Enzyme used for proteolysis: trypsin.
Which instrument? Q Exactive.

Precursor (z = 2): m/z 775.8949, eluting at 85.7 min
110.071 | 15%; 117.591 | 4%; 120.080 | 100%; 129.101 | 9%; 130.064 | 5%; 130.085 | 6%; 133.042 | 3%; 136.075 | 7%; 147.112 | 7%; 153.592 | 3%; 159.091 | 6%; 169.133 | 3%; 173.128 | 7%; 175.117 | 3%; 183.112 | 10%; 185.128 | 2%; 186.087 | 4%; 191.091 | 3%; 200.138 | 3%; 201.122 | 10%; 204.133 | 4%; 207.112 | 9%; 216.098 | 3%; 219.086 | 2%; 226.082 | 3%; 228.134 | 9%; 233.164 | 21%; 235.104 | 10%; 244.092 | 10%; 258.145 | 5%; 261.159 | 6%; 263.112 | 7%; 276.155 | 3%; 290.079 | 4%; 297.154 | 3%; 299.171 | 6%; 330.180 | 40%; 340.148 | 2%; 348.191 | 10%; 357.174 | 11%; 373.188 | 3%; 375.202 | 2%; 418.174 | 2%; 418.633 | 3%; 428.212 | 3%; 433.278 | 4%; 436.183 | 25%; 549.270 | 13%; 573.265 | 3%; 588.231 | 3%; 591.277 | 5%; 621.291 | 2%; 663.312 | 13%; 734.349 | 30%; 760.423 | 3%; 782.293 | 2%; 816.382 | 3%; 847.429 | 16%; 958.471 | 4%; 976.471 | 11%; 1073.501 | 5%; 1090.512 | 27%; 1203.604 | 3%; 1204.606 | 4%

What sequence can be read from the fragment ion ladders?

Precursor at m/z 775.8949 and 2+, hence neutral mass 1549.775 Da.

y ions: C-terminus first, starting mass water plus a proton (19.018):
y1 147.112: +128.094 = K
y2 276.155: +129.043 = E
y3 436.183: +160.028 = C(+57.02)
y4 549.270: +113.087 = L/I
y5 663.312: +114.042 = N
y6 734.349: +71.037 = A
y7 847.429: +113.080 = L/I
y8 976.471: +129.042 = E
y9 1090.512: +114.041 = N
y10 1203.604: +113.092 = L/I
Spacing between the final y ion and MH+: 347.18 = an unassigned stretch

Start at 1.007 (a proton) and follow the b series from the N-terminus:
b2 201.122: +200.115 = a gap (could be L/I + S, or T + V, in either order)
b3 348.191: +147.069 = F

Reading, N- to C-terminus: <200.115>FLNELANLC(+57.02)EK (unresolved stretches are given as masses). Leu and Ile weigh the same, so both are written L.

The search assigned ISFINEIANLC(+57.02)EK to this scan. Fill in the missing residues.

The gap of 200.115 is IS, calculated 200.116.
Peptide mass: 1549.781 Da (calculated).

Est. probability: 99%
Ion assignments: y1 (147.112), y2 (276.155), y3 (436.183), y4 (549.270), y5 (663.312), y6 (734.349), y7 (847.429), y8 (976.471), y9 (1090.512), y10 (1203.604), b2 (201.122), b3 (348.191), y1-H2O (129.101), y1-NH3 (130.085), y2-H2O (258.145), y3-H2O (418.174), y8-H2O (958.471), y9-NH3 (1073.501), b2-H2O (183.112), b3-H2O (330.180), a2 (173.128), IA internal (185.128), AN internal (186.087), IN-CO internal (200.138), SF-CO internal (207.112), NE-CO internal (216.098), NE-H2O internal (226.082), IN internal (228.134), FI-CO internal (233.164), SF internal (235.104), NE internal (244.092), FI internal (261.159), C(+57.02)E internal (290.079), IAN internal (299.171), INE internal (357.174), FIN internal (375.202), NEIA internal (428.212), immonium F (120.080), immonium C(cam) (133.042), y10 iso1 (1204.606)